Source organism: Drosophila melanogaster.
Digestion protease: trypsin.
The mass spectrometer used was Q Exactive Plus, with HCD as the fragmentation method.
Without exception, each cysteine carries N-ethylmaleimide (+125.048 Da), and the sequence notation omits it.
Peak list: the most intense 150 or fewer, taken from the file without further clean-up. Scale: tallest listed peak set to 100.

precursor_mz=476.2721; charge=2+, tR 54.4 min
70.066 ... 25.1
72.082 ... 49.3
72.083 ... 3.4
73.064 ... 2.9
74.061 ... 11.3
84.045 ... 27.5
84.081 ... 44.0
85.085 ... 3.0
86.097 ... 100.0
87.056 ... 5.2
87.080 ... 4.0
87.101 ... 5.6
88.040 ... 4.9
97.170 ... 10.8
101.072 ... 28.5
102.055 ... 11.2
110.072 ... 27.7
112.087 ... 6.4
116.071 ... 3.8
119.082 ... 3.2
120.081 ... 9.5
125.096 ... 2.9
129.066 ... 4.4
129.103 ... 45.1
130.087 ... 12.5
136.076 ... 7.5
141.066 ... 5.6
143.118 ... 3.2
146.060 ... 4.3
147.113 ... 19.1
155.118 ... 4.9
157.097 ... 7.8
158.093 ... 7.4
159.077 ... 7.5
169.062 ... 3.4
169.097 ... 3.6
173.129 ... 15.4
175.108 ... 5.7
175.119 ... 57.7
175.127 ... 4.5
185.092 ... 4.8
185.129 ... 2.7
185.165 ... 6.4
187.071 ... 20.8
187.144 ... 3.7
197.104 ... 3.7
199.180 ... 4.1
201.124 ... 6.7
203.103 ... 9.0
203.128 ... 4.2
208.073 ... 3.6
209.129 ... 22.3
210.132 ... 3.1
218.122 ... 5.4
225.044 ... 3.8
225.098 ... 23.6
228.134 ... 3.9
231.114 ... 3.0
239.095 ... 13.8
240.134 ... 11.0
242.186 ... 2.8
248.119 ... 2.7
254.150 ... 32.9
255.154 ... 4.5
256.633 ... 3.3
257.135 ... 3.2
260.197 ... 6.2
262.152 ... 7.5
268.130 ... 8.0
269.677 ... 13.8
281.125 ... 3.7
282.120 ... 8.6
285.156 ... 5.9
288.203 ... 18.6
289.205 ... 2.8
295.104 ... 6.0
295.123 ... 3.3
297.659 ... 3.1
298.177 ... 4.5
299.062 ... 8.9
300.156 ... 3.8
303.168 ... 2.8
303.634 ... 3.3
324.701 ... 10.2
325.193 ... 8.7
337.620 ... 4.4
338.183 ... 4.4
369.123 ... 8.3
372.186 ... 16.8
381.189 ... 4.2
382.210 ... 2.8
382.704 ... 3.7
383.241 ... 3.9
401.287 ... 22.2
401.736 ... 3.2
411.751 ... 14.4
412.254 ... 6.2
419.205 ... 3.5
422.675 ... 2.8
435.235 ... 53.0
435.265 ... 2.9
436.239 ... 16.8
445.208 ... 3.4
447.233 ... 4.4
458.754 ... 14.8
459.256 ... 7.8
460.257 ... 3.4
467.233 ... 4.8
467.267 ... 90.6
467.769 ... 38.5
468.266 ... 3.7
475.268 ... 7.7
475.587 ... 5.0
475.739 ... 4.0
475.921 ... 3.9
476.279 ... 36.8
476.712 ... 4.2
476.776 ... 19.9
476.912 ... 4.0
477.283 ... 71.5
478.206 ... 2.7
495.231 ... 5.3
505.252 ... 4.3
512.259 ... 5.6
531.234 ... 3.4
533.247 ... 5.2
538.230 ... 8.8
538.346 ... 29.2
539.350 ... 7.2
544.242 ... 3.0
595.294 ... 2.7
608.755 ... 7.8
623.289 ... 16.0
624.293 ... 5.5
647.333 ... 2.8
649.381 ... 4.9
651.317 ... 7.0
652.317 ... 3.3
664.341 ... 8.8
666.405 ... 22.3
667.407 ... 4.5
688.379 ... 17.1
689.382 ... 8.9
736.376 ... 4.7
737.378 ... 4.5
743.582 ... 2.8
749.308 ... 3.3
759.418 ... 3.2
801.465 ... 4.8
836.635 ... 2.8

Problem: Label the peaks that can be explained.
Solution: 175.119 is y1; 288.203 is y2; 401.287 is y3; 538.346 is y4; 269.677 is y4 2+; 666.405 is y5; 383.241 is y6 2+; 411.751 is y7 2+; 187.071 is b2; 664.341 is b6; 158.093 is y1-NH3; 649.381 is y5-NH3; 325.193 is y5-NH3 2+; 169.062 is b2-H2O; 268.130 is b3-H2O; 533.247 is b5-H2O; 759.418 is b7-H2O; 102.055 is a1; 159.077 is a2; 467.267 is p-H2O 2+; 129.103 is int(GV-CO); 157.097 is int(GV); 228.134 is int(VQ); 285.156 is int(GVQ); 72.082 is immonium V; 84.045 is immonium E-H2O; 86.097 is immonium L/I; 101.072 is immonium Q; 110.072 is immonium H; 112.087 is immonium R-NH3; 87.101 is immonium L/I isotope; 289.205 is y2 isotope; 412.254 is y7 2+ isotope; 467.769 is p-H2O 2+ isotope; 539.350 is y4 isotope; 667.407 is y5 isotope

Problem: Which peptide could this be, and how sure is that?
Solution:
1. EGVQHLIR 99%

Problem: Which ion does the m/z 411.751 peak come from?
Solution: It is y7 2+ at m/z 411.751: the last 7 residues (GVQHLIR), charge 2+.